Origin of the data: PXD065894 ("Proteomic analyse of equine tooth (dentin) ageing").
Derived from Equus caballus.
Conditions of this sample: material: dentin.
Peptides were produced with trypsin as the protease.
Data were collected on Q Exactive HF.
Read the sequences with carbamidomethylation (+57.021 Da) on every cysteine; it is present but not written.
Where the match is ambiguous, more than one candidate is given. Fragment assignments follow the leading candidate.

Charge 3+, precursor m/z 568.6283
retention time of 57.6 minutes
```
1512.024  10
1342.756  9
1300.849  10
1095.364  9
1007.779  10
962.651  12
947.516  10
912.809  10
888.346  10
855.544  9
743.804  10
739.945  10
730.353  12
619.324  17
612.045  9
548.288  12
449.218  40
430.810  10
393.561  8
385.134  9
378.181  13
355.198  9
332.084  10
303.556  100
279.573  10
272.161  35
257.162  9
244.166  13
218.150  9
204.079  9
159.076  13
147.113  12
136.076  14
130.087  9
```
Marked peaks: y1-NH3 at 130.09 | y1 at 147.11 | b2 at 159.08 | y2 at 218.15 | a3 at 244.17 | b3 at 272.16 | y3 at 378.18 | y4 at 449.22 | y5 at 548.29 | y6 at 619.32 | y7-NH3 at 730.35
Likeliest peptide: SALLQDDITQAVACAK (confident, 99%)
Modifications: only the fixed ones; Formula: C71H122N20O26S; Theoretical neutral mass: 1702.8560 Da; Intensity explained: 37%; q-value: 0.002; Source protein: lysozyme (LYZ, F7CU94); Protein positions: 100-115; Organism: Equus caballus